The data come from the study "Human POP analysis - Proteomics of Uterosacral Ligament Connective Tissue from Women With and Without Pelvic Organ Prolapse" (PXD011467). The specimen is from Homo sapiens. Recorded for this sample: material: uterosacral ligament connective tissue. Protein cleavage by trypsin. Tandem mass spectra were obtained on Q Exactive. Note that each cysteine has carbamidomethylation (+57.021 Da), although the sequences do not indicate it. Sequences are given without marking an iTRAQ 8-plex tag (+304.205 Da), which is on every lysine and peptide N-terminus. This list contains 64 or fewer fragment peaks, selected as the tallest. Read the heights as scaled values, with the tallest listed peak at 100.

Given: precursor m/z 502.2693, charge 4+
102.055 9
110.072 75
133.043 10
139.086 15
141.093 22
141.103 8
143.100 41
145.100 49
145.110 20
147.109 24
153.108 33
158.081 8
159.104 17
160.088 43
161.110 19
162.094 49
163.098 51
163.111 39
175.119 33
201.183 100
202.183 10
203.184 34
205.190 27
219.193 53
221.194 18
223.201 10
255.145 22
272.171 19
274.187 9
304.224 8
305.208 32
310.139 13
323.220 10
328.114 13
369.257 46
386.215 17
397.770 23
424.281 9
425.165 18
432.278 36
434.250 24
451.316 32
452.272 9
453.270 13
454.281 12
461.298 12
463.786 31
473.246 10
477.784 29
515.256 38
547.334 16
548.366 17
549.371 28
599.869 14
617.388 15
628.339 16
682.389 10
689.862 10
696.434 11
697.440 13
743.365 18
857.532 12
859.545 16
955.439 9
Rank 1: KGCPPDDIENPR
Confidence: 99%
Modifications: only the fixed ones
Mass error: -1.6 ppm
Cleavages seen: 10 of 11
Protein's organism: Homo sapiens
Neutral mass: 2005.048 Da
Residues whose order the peaks leave open: P5-D6
Annotated peaks:
102.055 9 immonium E
110.072 75 n/a
133.043 10 immonium C(cam)
139.086 15 n/a
141.093 22 n/a
141.103 8 n/a
143.100 41 n/a
145.100 49 n/a
145.110 20 n/a
147.109 24 n/a
153.108 33 n/a
158.081 8 n/a
159.104 17 n/a
160.088 43 n/a
161.110 19 n/a
162.094 49 n/a
163.098 51 n/a
163.111 39 n/a
175.119 33 y1
201.183 100 n/a
202.183 10 n/a
203.184 34 n/a
205.190 27 n/a
219.193 53 n/a
221.194 18 n/a
223.201 10 n/a
255.145 22 y2-NH3
272.171 19 y2
274.187 9 n/a
304.224 8 n/a
305.208 32 n/a
310.139 13 n/a
323.220 10 n/a
328.114 13 n/a
369.257 46 b1 2+
386.215 17 y3
397.770 23 b2 2+
424.281 9 n/a
425.165 18 n/a
432.278 36 n/a
434.250 24 n/a
451.316 32 n/a
452.272 9 n/a
453.270 13 n/a
454.281 12 n/a
461.298 12 n/a
463.786 31 n/a
473.246 10 n/a
477.784 29 b3 2+
515.256 38 y4
547.334 16 n/a
548.366 17 n/a
549.371 28 n/a
599.869 14 n/a
617.388 15 n/a
628.339 16 y5
682.389 10 n/a
689.862 10 b7 2+
696.434 11 n/a
697.440 13 n/a
743.365 18 y6
857.532 12 n/a
859.545 16 n/a
955.439 9 y8